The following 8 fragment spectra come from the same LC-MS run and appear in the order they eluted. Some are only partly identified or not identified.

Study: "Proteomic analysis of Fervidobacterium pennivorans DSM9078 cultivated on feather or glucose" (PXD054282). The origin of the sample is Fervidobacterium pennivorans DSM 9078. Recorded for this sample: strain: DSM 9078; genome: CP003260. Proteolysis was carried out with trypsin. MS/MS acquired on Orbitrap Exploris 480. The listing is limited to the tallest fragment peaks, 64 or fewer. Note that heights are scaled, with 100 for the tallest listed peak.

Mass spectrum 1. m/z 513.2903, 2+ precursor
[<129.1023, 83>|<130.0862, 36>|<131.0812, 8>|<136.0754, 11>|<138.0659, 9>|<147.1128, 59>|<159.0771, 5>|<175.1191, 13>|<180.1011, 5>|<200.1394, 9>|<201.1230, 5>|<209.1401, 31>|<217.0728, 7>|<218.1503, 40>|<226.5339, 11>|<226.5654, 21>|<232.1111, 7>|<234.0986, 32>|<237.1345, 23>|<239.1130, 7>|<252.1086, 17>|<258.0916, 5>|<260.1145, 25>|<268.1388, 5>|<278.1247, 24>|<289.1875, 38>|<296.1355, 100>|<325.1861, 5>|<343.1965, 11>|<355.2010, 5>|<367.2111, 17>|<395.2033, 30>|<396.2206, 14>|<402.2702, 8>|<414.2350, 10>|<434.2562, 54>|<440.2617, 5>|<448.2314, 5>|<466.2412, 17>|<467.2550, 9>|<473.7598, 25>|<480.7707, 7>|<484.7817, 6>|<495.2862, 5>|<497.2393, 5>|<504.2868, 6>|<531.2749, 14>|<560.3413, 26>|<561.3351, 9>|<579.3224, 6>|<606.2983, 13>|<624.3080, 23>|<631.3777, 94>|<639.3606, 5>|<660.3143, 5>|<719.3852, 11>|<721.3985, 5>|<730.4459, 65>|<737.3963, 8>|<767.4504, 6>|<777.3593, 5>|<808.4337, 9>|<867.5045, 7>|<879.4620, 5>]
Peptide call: GTHVAGTIAAK
Certainty: very high
Annotated peaks:
296.1355: b3
631.3777: y7
129.1023: y1-18
730.4459: y8
147.1128: y1
434.2562: y9^2+
218.1503: y2
289.1875: y3
130.0862: y1-17
209.1401: internal HV-28
395.2033: b4
560.3413: y6
278.1247: b3-18
237.1345: internal HV
624.3080: b7
367.2111: a4
466.2412: b5
606.2983: b7-18
719.3852: b8-18
343.1965: internal AGTI
808.4337: b9
200.1394: y2-18
737.3963: b8
131.0812: a2
402.2702: y4
867.5045: y9
239.1130: internal TH
484.7817: y10^2+
504.2868: precursor-18^2+
448.2314: b5-18
159.0771: b2
201.1230: y2-17
879.4620: b10
268.1388: a3

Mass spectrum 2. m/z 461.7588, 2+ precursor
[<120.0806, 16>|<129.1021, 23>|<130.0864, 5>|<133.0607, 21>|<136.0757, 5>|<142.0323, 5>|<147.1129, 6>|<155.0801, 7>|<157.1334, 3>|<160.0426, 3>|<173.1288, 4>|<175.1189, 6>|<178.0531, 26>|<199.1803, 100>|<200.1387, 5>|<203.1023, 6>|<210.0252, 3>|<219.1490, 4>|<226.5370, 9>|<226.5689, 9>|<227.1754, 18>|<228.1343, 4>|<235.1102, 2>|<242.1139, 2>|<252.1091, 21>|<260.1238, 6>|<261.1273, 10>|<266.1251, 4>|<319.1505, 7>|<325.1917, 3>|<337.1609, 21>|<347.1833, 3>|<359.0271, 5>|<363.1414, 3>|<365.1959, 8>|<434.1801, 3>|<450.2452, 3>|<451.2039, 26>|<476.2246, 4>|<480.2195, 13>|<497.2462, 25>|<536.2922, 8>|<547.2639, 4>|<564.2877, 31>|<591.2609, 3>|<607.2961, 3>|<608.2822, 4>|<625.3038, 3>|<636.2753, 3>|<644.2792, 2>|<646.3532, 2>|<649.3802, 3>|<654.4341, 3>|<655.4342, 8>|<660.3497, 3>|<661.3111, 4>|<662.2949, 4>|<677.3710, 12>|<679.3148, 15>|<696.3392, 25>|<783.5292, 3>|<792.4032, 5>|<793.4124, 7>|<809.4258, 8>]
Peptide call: IIAQHNLN
Certainty: very high
Annotated peaks:
199.1803: a2
451.2039: internal AQHN
497.2462: y4
696.3392: y6
337.1609: internal AQH
133.0607: y1
252.1091: internal HN
227.1754: b2
679.3148: y6-17
480.2195: y4-17
677.3710: b6
365.1959: internal HNL
809.4258: y7
792.4032: y7-17
228.1343: y2-18
608.2822: y5-17
266.1251: internal QH
660.3497: b6-17
625.3038: y5
450.2452: internal IAQH
649.3802: a6

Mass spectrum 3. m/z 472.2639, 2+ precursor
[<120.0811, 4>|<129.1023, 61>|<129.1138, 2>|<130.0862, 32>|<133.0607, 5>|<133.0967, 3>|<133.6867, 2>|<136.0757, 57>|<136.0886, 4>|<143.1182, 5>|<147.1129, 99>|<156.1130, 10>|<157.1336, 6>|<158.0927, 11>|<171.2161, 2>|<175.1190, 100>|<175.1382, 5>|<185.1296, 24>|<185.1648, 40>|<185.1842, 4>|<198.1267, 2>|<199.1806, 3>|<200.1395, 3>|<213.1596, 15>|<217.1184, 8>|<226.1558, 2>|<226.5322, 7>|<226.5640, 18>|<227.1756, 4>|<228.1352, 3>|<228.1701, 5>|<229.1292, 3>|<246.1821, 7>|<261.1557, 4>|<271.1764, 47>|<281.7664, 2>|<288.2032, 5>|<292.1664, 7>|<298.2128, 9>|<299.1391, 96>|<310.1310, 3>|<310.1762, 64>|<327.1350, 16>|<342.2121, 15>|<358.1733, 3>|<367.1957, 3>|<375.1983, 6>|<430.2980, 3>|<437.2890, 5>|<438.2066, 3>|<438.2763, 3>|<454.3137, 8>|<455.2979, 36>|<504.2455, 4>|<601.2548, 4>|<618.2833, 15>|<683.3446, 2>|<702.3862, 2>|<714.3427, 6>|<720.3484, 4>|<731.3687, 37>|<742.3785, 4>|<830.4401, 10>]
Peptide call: IVINENGGK
Certainty: very high
Annotated peaks:
147.1129: y1
129.1023: y1-18
185.1648: a2
731.3687: y7
130.0862: y1-17
213.1596: b2
618.2833: y6
830.4401: y8
375.1983: y4
714.3427: y7-17
504.2455: y5
601.2548: y6-17
261.1557: y3
358.1733: y4-17

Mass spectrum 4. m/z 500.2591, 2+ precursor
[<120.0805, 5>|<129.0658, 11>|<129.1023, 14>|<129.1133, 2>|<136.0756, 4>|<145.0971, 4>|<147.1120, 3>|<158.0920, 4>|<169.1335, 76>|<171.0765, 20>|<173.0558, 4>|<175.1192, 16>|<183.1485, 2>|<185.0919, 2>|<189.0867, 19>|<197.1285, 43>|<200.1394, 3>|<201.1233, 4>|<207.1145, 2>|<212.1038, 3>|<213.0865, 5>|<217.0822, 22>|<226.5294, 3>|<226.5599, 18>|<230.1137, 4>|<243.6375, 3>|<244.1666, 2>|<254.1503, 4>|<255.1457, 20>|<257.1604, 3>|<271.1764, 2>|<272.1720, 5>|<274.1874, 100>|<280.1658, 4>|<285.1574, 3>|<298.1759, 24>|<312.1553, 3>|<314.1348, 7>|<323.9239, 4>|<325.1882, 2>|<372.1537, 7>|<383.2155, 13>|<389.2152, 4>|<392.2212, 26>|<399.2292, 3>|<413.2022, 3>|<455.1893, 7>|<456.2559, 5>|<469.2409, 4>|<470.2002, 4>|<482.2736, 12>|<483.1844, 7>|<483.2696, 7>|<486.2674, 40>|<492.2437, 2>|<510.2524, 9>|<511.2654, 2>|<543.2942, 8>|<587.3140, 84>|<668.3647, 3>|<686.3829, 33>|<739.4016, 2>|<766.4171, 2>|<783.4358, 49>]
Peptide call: TDPVTPDVR
Certainty: very high
Annotated peaks:
274.1874: y2
587.3140: y5
169.1335: internal PV-28
783.4358: y7
197.1285: internal PV
486.2674: y4
686.3829: y6
392.2212: y7^2+
298.1759: internal PVT
217.0822: b2
189.0867: a2
175.1192: y1
383.2155: y7-18^2+
510.2524: internal PVTPD
314.1348: b3
213.0865: internal DP
201.1233: internal VT
280.1658: internal PVT-18
389.2152: y3
158.0920: y1-17
469.2409: y4-17
243.6375: y4^2+
312.1553: internal DPV
257.1604: y2-17
413.2022: b4
285.1574: y5-18^2+
129.1133: Imm-R
185.0919: internal DP-28
766.4171: y7-17

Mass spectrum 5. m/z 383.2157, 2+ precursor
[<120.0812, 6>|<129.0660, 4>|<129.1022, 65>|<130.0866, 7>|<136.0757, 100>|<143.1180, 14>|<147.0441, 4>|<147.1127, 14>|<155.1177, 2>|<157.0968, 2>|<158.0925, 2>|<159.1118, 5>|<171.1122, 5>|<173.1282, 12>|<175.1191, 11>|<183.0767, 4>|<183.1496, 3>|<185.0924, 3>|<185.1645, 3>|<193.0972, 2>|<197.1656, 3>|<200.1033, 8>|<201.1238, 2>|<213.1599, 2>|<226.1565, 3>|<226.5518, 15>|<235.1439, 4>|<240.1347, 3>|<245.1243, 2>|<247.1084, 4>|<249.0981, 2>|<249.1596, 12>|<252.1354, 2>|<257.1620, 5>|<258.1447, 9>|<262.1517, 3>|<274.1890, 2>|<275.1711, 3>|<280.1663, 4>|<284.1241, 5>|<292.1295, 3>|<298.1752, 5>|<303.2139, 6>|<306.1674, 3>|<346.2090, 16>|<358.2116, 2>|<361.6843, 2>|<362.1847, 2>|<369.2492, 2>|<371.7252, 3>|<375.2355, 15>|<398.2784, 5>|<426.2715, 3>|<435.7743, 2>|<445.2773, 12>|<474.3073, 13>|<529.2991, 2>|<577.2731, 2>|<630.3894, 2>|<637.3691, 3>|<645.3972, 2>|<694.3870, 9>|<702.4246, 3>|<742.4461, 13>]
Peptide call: AGYVLSR
Certainty: very high
Annotated peaks:
136.0757: Imm-Y
375.2355: y3
474.3073: y4
175.1191: y1
694.3870: y6
129.0660: b2
262.1517: y2
637.3691: y5
292.1295: b3
158.0925: y1-17
245.1243: y2-17
358.2116: y3-17

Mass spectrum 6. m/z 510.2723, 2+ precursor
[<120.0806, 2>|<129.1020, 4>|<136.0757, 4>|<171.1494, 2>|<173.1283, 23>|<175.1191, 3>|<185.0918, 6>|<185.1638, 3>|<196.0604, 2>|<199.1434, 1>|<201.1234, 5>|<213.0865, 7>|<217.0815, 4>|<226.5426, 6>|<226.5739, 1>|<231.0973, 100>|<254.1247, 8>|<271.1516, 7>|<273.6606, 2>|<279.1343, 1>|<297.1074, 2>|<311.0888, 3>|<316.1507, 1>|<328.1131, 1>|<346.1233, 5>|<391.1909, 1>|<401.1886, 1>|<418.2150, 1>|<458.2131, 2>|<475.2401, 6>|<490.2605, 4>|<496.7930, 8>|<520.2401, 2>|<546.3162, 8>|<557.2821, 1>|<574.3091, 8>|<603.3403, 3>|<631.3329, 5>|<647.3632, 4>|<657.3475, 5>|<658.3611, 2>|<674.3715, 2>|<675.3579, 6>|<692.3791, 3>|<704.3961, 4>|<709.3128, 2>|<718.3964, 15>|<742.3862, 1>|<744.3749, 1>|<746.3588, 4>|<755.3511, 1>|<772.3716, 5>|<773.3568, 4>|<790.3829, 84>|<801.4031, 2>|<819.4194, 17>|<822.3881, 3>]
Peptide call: TVDTIVSER
Certainty: high
Annotated peaks:
173.1283: a2
819.4194: y7
201.1234: b2
490.2605: y4
704.3961: y6
175.1191: y1
603.3403: y5
801.4031: y7-18
316.1507: b3
391.1909: y3

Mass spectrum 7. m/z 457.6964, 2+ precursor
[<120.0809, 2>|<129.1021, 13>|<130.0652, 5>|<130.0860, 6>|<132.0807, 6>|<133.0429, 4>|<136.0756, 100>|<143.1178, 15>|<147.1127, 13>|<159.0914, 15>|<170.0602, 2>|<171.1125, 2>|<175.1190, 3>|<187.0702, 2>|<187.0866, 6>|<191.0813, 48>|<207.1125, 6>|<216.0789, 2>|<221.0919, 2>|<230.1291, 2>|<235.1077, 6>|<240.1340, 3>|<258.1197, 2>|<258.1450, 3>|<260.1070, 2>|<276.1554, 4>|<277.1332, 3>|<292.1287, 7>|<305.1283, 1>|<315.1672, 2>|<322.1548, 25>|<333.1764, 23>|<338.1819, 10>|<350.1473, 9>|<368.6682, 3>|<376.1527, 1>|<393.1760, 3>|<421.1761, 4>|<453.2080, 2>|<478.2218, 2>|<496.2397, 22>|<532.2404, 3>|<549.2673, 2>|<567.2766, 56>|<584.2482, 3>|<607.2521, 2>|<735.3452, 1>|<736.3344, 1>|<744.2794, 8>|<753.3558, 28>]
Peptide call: GIC[Carbamidomethyl]MDYR
Certainty: moderate
Annotated peaks:
136.0756: Imm-Y
143.1178: a2
338.1819: y2
744.2794: y5
133.0429: Imm-C(cam)
584.2482: y4
175.1190: y1
453.2080: y3
171.1125: b2

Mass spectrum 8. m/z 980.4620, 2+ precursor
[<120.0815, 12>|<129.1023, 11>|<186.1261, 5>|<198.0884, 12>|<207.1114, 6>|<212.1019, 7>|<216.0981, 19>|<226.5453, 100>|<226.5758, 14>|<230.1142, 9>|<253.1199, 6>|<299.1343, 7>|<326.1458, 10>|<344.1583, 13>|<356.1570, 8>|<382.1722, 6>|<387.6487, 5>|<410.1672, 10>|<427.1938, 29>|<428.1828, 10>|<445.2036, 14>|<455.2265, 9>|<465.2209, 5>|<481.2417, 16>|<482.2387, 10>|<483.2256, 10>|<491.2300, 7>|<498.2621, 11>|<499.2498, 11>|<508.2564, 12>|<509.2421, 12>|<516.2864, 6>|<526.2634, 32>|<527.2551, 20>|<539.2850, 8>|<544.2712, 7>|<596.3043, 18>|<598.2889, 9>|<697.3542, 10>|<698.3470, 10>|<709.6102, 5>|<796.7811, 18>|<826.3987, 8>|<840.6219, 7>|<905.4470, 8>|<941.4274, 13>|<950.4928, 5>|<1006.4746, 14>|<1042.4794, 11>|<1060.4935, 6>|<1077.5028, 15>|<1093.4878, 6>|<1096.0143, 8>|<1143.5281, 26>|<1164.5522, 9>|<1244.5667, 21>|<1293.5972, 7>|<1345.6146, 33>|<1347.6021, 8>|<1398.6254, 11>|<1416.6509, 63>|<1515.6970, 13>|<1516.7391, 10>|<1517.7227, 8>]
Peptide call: AGTNTVATTTTDETGKASFS
Certainty: very high
Annotated peaks:
1416.6509: y14
1345.6146: y13
526.2634: b6-18
427.1938: b5-18
1143.5281: y11
1244.5667: y12
527.2551: b6-17
216.0981: internal TN
596.3043: y6
445.2036: b5
344.1583: b4
941.4274: y9
120.0815: Imm-F
198.0884: internal TN-18
1398.6254: y14-18
1042.4794: y10
698.3470: b8-18
697.3542: y7
428.1828: b5-17
326.1458: b4-18
598.2889: b7-17
230.1142: b3
539.2850: y5
826.3987: y8
1347.6021: b14-17
212.1019: b3-18
544.2712: b6
253.1199: y2
186.1261: internal GK